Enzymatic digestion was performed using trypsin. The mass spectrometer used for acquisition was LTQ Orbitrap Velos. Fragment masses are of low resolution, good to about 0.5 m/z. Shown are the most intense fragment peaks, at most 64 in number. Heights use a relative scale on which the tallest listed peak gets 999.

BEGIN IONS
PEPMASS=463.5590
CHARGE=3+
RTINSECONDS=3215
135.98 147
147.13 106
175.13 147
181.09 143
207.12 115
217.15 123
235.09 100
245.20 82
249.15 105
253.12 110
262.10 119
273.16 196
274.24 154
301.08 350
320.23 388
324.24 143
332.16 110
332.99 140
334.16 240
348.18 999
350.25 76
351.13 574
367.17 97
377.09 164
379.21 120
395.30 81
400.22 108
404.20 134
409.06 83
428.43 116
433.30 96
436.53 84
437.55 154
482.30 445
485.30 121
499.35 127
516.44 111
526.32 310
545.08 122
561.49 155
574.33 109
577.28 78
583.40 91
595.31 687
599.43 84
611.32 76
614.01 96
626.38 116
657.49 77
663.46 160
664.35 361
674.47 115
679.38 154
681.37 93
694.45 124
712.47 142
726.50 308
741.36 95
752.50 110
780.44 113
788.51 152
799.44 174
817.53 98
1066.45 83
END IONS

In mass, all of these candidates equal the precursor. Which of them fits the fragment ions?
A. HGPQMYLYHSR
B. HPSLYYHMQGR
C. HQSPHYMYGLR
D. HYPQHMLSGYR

D
Matched b and y fragment ions: 4 for A, 5 for B, 3 for C and 11 for D.

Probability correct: 0.99
Fragment matches: {"immonium Y": 135.98, "y1": 175.13, "a2": 273.16, "b2": 301.08, "y2-H2O": 320.23, "b5(2+)": 332.16, "y3": 395.30, "y4": 482.30, "b4 or b9(2+)": 526.32, "y9(2+)": 545.08, "y5-H2O": 577.28, "y5": 595.31, "y10(2+)": 626.38, "b5": 663.46, "y6": 726.50}